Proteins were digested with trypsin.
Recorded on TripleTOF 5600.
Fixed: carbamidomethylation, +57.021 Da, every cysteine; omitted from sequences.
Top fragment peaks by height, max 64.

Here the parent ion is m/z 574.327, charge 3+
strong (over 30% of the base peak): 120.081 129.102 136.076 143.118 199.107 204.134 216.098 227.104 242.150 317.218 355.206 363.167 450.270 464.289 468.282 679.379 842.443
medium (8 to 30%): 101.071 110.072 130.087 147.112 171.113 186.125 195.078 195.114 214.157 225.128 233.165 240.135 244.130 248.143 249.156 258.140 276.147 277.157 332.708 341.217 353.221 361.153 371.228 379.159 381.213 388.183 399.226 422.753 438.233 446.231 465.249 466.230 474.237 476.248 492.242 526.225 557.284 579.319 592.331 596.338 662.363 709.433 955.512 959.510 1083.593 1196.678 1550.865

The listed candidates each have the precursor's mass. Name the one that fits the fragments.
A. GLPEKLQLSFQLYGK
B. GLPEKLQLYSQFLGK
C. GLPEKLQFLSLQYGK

Selected: B, GLPEKLQLYSQFLGK. How many b and y ions match? 8 for A, 11 for B and 7 for C.

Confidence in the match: 99%
Ions assigned:
mz,ion
147.112,y1+
204.134,y2+
317.218,y3+
464.289,y4+
679.379,y6+
842.443,y7+
955.512,y8+
1083.593,y9+
1196.678,y10+
1550.865,y13+
171.113,b2+
129.102,y1-H2O+
130.087,y1-NH3+
186.125,y2-H2O+
662.363,y6-NH3+
143.118,a2+
353.221,int EKL-H2O
361.153,int YSQ-H2O
363.167,int SQF
371.228,int EKL
379.159,int YSQ
468.282,int LPEK
476.248,int SQFL
596.338,int PEKLQ
101.071,imm(Q)
120.081,imm(F)
136.076,imm(Y)